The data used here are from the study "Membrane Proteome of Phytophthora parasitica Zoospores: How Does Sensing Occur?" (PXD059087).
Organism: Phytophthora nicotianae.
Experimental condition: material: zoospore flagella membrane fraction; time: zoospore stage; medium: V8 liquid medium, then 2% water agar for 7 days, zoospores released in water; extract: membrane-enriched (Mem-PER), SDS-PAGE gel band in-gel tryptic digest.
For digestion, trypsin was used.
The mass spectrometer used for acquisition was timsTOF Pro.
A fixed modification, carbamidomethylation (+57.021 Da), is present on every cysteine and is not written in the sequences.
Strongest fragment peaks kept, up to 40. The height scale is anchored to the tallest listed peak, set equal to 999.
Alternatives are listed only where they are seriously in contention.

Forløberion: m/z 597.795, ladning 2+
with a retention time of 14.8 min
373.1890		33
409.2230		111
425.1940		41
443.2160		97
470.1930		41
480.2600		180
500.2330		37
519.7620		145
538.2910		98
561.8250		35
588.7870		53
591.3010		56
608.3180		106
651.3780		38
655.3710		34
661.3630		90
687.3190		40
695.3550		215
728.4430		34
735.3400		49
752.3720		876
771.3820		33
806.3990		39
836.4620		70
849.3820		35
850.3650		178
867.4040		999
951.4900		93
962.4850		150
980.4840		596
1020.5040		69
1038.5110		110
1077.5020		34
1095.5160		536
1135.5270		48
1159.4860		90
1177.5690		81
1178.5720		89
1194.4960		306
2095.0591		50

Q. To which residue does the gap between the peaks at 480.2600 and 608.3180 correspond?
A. The difference is 128.0580, which corresponds to glutamine (Q), residue mass 128.0586.

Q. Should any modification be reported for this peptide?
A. Negative.

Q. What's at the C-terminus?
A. R (arginine).

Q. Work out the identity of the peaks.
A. y3 = 409.2230; y4 = 480.2600; y5 = 608.3180; y6 = 695.3550; y7 = 752.3720; y8 = 867.4040; y9 = 980.4840; y10 = 1095.5160; b4 = 443.2160; b5 = 500.2330; y5-17 = 591.3010; y7-17 = 735.3400; y8-18 = 849.3820; y8-17 = 850.3650; y8-18(2+) = 425.1940; y9-18 = 962.4850; y10-18 = 1077.5020; prec-18(2+) = 588.7870

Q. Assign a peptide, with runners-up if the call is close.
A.
- VDLDGSQAYAR 0.99